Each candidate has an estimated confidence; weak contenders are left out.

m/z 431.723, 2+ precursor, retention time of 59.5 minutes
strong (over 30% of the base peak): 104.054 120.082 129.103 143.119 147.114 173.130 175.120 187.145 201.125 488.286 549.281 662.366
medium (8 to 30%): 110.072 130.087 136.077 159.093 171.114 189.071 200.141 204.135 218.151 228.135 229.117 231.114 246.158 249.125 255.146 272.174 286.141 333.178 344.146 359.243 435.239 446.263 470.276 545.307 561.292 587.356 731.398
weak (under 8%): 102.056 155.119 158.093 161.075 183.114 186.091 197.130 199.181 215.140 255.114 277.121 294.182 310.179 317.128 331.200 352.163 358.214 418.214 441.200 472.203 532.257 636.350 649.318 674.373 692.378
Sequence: MGLDIDAK (99%)
Chemical formula: C36H63N9O13S
Share of listed intensity explained: 30%
Bonds covered: 7 of 7
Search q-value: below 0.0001
Measured neutral mass: 861.431 Da
Order not shown by the fragments: none
Fragment matches: y1 = 147.11; y2 = 218.15; y3 = 333.18; y4 = 446.26; y5 = 561.29; y6 = 674.37; y7 = 731.40; b2 = 189.07; y1-18 = 129.10; y1-17 = 130.09; y2-18 = 200.14; y2-17 = 201.13; a2 = 161.08; internal GLD = 286.14; internal DID = 344.15; imm. M = 104.05

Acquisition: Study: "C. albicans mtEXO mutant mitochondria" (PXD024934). The sample was obtained from Candida albicans. The protease here was trypsin. Instrument used: LTQ Orbitrap Elite. Fragmentation used: HCD.